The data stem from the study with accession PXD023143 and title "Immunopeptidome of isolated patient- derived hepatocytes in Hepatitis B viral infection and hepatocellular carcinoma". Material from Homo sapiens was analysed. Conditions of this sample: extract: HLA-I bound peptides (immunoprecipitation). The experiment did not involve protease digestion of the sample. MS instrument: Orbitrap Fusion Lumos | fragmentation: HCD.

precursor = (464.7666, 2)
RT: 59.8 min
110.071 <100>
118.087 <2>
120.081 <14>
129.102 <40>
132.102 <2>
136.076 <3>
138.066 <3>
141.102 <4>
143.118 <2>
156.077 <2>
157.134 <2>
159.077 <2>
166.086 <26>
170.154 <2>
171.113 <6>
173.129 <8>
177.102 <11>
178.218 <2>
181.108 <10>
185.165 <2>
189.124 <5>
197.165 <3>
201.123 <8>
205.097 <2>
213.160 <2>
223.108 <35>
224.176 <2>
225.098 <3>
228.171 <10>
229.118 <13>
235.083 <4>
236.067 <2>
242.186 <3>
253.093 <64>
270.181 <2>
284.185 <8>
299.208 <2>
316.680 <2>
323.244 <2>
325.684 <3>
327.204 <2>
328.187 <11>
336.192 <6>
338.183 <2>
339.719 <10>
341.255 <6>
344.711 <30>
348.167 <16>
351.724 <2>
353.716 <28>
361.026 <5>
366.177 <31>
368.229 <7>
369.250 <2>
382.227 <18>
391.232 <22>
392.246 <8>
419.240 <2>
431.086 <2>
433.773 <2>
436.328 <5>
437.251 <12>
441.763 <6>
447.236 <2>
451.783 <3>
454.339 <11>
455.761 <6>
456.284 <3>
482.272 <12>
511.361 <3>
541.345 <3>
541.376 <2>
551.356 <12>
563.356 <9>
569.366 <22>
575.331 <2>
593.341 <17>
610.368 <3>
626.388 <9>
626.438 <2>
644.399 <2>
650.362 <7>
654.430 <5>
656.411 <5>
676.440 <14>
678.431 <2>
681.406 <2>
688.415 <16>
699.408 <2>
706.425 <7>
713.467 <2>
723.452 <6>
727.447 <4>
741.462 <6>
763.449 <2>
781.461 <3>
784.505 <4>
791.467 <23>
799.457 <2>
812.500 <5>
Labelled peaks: imm. H = 110.071; imm. F = 120.081; LG-CO internal = 143.118; y1 = 166.086; LG internal = 171.113; LV-CO internal = 185.165; DL-CO internal = 201.123; y2-H2O = 205.097; LV internal = 213.160; y2 = 223.108; a2 = 225.098; VK internal = 228.171; DL internal = 229.118; b2-H2O = 235.083; KL internal = 242.186; b2 = 253.093; KLG internal = 299.208; DLV internal = 328.187; y3 = 336.192; a3 = 338.183; LVK internal = 341.255; b6-H2O 2+ = 344.711; b3-H2O = 348.167; b6 2+ = 353.716; b3 = 366.177; b7 2+ = 382.227; b4-H2O = 447.236; LVKL internal = 454.339; parent-H2O 2+ = 455.761; DLVK internal = 456.284; y5 = 563.356; b5-H2O = 575.331; b5 = 593.341; y6 = 676.440; a6 = 678.431; b6-H2O = 688.415; b6 = 706.425; b7 = 763.449; y7 = 791.467
Candidate sequences:
- HDLVKLGF [0.99]
Modified residues: none
Calculated monoisotopic mass: 927.5178 Da
Precursor mass error: +0.9 ppm
Bond coverage: 6 of 7
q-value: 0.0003
Protein: RNA helicase aquarius (AQR, O60306)
Organism: Homo sapiens
Neutral mass: 927.519 Da
Residues whose order the peaks leave open: V4-K5